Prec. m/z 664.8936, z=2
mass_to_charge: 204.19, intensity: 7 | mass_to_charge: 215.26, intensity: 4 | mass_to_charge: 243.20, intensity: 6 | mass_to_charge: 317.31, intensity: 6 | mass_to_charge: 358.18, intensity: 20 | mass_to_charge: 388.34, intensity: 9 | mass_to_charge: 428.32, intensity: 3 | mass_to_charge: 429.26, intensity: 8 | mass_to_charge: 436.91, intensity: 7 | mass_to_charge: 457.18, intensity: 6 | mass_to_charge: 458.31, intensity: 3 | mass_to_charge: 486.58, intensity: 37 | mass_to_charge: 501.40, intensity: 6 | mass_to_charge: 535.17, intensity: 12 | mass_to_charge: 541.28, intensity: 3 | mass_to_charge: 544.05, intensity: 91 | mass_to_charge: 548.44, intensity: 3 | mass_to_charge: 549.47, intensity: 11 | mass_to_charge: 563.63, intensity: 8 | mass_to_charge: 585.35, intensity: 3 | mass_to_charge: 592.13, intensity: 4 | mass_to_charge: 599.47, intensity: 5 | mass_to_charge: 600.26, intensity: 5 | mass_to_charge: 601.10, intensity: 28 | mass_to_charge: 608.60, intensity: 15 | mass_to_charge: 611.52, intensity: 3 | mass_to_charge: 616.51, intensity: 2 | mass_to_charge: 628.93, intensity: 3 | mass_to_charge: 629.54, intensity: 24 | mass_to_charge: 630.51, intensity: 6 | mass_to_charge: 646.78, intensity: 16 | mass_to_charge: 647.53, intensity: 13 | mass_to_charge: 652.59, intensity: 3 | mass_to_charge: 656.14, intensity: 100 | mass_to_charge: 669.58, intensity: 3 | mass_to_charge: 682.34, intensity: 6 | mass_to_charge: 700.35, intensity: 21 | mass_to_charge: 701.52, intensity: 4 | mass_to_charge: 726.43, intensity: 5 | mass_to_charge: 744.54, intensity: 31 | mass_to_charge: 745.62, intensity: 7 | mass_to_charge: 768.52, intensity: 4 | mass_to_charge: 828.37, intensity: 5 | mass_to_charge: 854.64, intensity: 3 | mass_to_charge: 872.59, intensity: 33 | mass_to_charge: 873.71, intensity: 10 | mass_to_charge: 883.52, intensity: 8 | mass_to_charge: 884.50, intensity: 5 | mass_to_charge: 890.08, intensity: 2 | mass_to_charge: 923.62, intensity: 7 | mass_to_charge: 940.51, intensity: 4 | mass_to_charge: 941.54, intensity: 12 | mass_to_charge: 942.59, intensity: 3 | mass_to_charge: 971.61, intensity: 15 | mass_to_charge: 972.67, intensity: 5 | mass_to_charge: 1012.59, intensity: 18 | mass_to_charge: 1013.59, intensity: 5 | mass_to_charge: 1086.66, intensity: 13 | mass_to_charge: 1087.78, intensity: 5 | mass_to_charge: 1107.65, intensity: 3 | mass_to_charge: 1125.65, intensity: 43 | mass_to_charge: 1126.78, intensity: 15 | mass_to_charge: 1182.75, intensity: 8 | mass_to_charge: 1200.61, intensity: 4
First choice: IEDVKDKIAIGK [99%]
Mods: none
Molecular formula: C59H105N15O19
Monoisotopic mass: 1327.7711 Da
Precursor mass error: +1.2 ppm
Explained intensity: 80%
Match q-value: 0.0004
Precursor neutral mass: 1327.773 Da
Residues whose order the peaks leave open: none
Marked peaks: 656.14 -> p-H2O++, 544.05 -> y10++, 1125.65 -> b10, 486.58 -> y9++, 872.59 -> y8, 744.54 -> y7, 629.54 -> y6, 700.35 -> b6, 358.18 -> b3, 1012.59 -> b9, 971.61 -> y9, 1126.78 -> b10 iso1, 608.60 -> y11++, 1086.66 -> y10, 941.54 -> b8, 873.71 -> y8 iso1, 388.34 -> y4, 1182.75 -> b11, 429.26 -> a4, 923.62 -> b8-H2O, 204.19 -> y2, 436.91 -> y8++, 745.62 -> y7 iso1, 501.40 -> y5, 630.51 -> y6 iso1, 682.34 -> b6-H2O, 317.31 -> y3, 243.20 -> b2, 457.18 -> b4, 828.37 -> b7, 1013.59 -> b9 iso1, 726.43 -> y7-H2O, 1087.78 -> y10 iso1, 972.67 -> y9 iso1, 701.52 -> b6 iso1, 215.26 -> a2, 585.35 -> b5, 942.59 -> b8 iso1, 1107.65 -> b10-H2O, 854.64 -> y8-H2O

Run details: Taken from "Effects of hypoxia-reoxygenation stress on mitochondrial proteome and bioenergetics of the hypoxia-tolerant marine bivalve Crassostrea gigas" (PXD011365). Sample source (organism): Magallana gigas. Sample details: material: gill mitochondria. Cleavage enzyme: trypsin. Frag. method: CID. The fragment scans are low resolution (about ±0.5 m/z).